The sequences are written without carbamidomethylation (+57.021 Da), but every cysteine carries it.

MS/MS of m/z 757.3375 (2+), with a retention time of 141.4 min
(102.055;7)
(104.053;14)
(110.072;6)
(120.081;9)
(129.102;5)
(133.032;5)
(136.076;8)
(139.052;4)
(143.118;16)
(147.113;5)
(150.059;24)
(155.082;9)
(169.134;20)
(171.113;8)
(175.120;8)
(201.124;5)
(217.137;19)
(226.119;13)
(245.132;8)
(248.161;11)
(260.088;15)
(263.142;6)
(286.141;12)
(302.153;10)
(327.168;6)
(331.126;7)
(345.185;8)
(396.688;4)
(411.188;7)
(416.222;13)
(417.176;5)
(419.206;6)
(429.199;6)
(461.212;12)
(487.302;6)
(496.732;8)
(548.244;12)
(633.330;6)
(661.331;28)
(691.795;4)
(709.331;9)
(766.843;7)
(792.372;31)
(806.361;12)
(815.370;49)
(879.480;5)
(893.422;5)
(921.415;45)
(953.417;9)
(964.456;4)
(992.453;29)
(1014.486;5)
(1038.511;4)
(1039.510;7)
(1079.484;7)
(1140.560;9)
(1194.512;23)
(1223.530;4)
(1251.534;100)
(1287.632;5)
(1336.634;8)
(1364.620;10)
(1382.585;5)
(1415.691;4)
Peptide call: RFDEIMEASDGIM
Confidence in the match: confident
Modifications: none
Theoretical neutral mass: 1512.6589 Da
Explained intensity: 59%
Backbone bonds with an ion: 10 of 12
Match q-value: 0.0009
Cleavage: one end was not made by the enzyme
Residues the ladder does not order: R1-D3
Ion assignments:
- 102.055: imm(E)
- 104.053: imm(M)
- 120.081: imm(F)
- 143.118: int(GI-CO)
- 150.059: y1
- 171.113: int(GI)
- 245.132: y2-H2O
- 260.088: int(SDG)
- 263.142: y2
- 286.141: int(DGI)
- 302.153: y3-H2O
- 331.126: int(ASDG)
- 396.688: b6++
- 419.206: b3
- 461.212: b7++
- 496.732: b8++
- 548.244: b4
- 661.331: b5
- 792.372: b6
- 893.422: a7
- 921.415: b7
- 964.456: a8
- 992.453: b8
- 1079.484: b9
- 1194.512: b10
- 1251.534: b11
- 1364.620: b12

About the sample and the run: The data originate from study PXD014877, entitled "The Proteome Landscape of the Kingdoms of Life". Sample conditions: organism: Gallus gallus; fraction: high-pH fraction 7. The proteins had been digested by trypsin. Peptides were fragmented with HCD and the spectra were recorded on Q Exactive.